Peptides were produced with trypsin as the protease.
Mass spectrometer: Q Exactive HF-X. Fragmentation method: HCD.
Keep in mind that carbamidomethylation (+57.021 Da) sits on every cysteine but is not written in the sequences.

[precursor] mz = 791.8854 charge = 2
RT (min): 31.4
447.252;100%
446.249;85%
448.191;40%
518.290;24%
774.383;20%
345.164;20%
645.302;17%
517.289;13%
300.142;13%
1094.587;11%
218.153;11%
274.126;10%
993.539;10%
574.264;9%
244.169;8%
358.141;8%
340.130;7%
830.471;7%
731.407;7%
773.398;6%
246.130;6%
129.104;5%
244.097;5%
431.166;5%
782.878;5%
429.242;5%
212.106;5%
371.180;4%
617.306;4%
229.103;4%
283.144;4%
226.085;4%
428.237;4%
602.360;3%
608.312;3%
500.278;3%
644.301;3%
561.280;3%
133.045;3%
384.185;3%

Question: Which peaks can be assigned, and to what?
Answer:
| m/z | ion |
|---|---|
| 244.169 | y2 |
| 602.360 | y5 |
| 731.407 | y6 |
| 830.471 | y7 |
| 993.539 | y8 |
| 1094.587 | y9 |
| 244.097 | b2 |
| 358.141 | b3 |
| 129.104 | y1-H2O |
| 226.085 | b2-H2O |
| 340.130 | b3-H2O |
| 782.878 | precursor-H2O++ |

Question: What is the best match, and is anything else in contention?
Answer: ENNMTYVETEKPK
Chance of being right: 0.99

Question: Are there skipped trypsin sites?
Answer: Zero.

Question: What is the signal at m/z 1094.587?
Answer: m/z 1094.587 = y9; the last 9 residues (TYVETEKPK), charge 1+.